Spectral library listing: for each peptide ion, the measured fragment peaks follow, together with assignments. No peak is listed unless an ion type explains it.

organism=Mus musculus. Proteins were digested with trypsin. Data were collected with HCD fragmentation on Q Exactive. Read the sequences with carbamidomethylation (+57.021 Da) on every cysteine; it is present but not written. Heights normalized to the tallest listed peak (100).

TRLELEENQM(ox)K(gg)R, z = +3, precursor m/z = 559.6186
175.119, 58 y_1;
500.281, 100 b_4;
564.290, 23 y_3;
613.362, 68 b_5;
628.352, 17 y_4-CH4SO;
692.345, 15 y_4;
742.405, 90 b_6;
871.453, 56 b_7
Confidence: firm